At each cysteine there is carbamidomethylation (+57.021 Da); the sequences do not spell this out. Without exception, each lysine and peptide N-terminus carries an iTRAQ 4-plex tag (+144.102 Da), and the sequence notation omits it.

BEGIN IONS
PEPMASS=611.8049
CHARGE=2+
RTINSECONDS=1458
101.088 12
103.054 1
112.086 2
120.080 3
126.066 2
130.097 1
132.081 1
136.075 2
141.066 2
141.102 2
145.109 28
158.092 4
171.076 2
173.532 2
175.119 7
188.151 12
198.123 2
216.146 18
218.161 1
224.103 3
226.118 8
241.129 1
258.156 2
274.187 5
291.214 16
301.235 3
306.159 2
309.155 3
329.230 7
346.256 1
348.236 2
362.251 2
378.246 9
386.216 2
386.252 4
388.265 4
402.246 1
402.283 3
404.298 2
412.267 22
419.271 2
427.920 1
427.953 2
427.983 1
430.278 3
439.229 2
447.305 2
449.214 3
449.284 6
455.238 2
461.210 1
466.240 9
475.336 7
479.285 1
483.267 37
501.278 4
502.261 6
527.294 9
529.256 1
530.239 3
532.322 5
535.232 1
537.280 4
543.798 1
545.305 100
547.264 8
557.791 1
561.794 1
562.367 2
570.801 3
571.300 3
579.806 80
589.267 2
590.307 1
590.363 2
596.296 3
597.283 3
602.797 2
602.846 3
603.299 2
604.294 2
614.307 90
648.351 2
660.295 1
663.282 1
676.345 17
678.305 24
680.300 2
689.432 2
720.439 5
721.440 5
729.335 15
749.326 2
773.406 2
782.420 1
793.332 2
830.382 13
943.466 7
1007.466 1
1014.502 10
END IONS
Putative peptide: ALTDMPQM(ox)R [99%]
Mods: oxidation on M8 | Calculated monoisotopic mass: 1221.5968 Da | Source protein: Fibrinogen alpha chain (FGA, P02671) | Protein positions: 250-258 | Species: Homo sapiens | Precursor neutral mass: 1221.595 Da
Identified fragments: 112.09 immonium R-17, 145.11 cleaved tag, 158.09 y1-17, 175.12 y1, 188.15 a1, 216.15 b1, 258.16 y2-64, 301.24 a2, 329.23 b2, 386.22 y3-64, 402.28 a3, 412.27 b3-18, 430.28 b3, 483.27 y4-64, 527.29 b4-18, 529.26 y4-18, 530.24 y4-17, 545.31 b4, 547.26 y4, 579.81 p-64(2+), 602.80 p-18(2+), 603.30 p-18(2+)+i, 614.31 y5-64, 648.35 a5, 676.35 b5, 678.31 y5, 729.34 y6-64, 793.33 y6, 830.38 y7-64, 943.47 y8-64, 1007.47 y8

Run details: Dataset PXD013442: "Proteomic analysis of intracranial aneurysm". Sample species: Homo sapiens. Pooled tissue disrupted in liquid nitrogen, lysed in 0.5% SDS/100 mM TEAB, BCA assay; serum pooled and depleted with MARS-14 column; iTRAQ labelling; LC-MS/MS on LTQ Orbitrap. Conditions of this sample: material: brain vessel tissue; groups in itraq mix: control and three intracranial aneurysm subgroups (pooled). The protease used was trypsin. MS instrument: LTQ Orbitrap | fragmentation: HCD.